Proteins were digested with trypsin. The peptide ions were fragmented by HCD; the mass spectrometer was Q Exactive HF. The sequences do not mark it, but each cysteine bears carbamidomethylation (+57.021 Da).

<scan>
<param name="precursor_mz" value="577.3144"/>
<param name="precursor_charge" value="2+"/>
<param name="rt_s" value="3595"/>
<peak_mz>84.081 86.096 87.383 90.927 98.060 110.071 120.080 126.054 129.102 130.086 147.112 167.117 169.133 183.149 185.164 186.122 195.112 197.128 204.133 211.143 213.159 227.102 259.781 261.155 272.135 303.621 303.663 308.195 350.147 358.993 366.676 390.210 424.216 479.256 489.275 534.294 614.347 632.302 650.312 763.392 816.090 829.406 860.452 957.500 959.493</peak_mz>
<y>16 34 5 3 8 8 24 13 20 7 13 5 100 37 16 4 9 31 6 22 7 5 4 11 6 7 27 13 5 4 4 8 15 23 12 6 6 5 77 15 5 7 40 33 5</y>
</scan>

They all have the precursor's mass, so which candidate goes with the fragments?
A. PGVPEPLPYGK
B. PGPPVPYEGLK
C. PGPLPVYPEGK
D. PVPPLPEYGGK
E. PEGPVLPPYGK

PVPPLPEYGGK (D).

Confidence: near certain, 99%
Peak labels: 84.08: immonium K-NH3, 86.10: immonium L/I, 129.10: y1-H2O, 130.09: y1-NH3, 147.11: y1, 167.12: int(PP-CO), 169.13: a2, 183.15: int(PL-CO), 186.12: y2-H2O, 195.11: int(PP), 197.13: b2, 204.13: y2, 211.14: int(PL), 227.10: int(PE), 261.16: y3, 308.20: int(PPL), 424.22: y4, 479.26: y9 2+, 534.29: int(PPLPE), 632.30: y6-H2O, 650.31: y6, 763.39: y7, 860.45: y8, 957.50: y9